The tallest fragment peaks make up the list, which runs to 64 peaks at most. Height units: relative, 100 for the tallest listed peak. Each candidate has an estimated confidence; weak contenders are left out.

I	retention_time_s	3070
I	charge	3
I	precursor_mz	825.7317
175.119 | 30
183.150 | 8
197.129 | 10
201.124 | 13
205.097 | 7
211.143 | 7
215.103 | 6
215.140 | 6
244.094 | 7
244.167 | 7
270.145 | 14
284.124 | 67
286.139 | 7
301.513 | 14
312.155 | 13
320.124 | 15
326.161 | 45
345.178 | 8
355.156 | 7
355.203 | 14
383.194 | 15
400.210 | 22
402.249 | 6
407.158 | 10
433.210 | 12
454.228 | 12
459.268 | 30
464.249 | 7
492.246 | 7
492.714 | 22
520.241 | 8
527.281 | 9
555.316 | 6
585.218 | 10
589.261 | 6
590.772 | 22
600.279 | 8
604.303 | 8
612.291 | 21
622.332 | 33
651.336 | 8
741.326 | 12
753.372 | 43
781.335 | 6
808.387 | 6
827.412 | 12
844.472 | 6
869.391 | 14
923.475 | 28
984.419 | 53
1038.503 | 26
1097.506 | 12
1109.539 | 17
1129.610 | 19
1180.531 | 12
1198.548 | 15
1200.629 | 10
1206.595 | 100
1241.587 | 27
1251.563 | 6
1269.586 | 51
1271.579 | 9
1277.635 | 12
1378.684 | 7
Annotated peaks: y1 = 175.119, y4 = 402.249, y5 = 459.268, y6 = 622.332, y7 = 753.372, y9 = 923.475, y10 = 1038.503, y11 = 1109.539, y12 = 1206.595, y13 = 1277.635, y14 = 1378.684, b2 = 400.210, b4 = 612.291, b5 = 741.326, b6 = 869.391, b7 = 984.419, b7 2+ = 492.714, b8 = 1097.506, b9 = 1198.548, b10 = 1269.586, b9-H2O = 1180.531, b9-H2O 2+ = 590.772, a10 = 1241.587, int(LT-H2O) = 197.129, int(DV) = 215.103, int(LT) = 215.140, int(QD) = 244.094, int(TAP) = 270.145, int(PAD) = 284.124, int(ADV) = 286.139, int(PADV) = 383.194, int(PADVA) = 454.228, int(PDEQD) = 585.218
Candidate: (cam)-WRPDEQDLTAPADVAMYGGVAR
Estimated confidence: 70%
Precursor neutral mass: 2474.173 Da

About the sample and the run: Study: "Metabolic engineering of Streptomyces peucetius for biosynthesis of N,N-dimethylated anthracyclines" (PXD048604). Species of origin: Streptomyces peucetius subsp. caesius. Biomass lysed in SDS buffer, chloroform-methanol precipitation, RapiGest, DTT/iodoacetamide, trypsin digestion, StageTip C18 desalting; nanoLC (HSS T3 C18) on Q Exactive HF, positive DDA, MaxQuant LFQ. For digestion, trypsin was used. The measurements used Q Exactive HF as the mass spectrometer and HCD for fragmentation.